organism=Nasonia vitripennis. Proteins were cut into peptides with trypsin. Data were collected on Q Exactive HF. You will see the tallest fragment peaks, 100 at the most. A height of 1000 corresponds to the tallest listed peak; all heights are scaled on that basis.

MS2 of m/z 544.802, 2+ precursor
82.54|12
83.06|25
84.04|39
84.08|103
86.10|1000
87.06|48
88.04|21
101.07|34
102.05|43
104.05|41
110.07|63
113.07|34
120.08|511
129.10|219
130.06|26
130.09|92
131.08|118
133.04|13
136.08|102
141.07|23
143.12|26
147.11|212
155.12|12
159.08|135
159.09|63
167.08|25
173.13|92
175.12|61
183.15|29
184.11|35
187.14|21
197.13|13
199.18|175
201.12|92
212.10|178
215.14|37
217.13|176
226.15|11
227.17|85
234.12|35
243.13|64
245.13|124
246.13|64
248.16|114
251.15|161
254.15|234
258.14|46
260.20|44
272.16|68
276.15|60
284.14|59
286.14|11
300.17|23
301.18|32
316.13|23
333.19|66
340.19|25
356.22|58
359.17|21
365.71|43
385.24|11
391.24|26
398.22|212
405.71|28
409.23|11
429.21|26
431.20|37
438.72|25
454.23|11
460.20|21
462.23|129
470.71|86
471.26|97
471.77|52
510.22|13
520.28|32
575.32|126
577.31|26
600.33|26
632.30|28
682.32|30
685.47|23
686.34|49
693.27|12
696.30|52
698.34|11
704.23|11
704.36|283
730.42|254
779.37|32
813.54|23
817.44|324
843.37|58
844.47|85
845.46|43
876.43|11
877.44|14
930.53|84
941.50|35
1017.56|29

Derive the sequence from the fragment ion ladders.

Precursor m/z 544.802, charge 2+, neutral mass 1087.589 Da.

y series (read from the C-terminus; start 19.018, water plus a proton):
y1 147.11: +128.09 = K
y2 276.15: +129.04 = E
y3 462.23: +186.08 = W
y4 575.32: +113.09 = L/I
y5 704.36: +129.04 = E
y6 817.44: +113.08 = L/I
y7 930.53: +113.09 = L/I
y8 1017.56: +87.03 = S
Whole peptide (MH+) minus the last y ion: 71.04 = A

The b series goes from the N-terminus, and its starting value is a proton (1.007):
b2 159.08: +158.07 = a mass that would fit A + S, or G + T
b3 272.16: +113.08 = L/I
b4 385.24: +113.08 = L/I

The peptide ASLLELWEK is the match, with a theoretical mass of 1087.591 Da. The ladders do not distinguish L from I.

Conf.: very high
Assigned peaks: y1 (147.11), y2 (276.15), y3 (462.23), y4 (575.32), y5 (704.36), y6 (817.44), y6++ (409.23), y7 (930.53), y8 (1017.56), b2 (159.08), b3 (272.16), b4 (385.24), y1-H2O (129.10), y1-NH3 (130.09), y2-H2O (258.14), y5-H2O (686.34), b2-H2O (141.07), b3-H2O (254.15), a2 (131.08), int(LLE) (356.22), int(ELW) (429.21), immonium E-H2O (84.04), immonium K-NH3 (84.08), immonium L/I (86.10), immonium E (102.05), immonium W (159.09)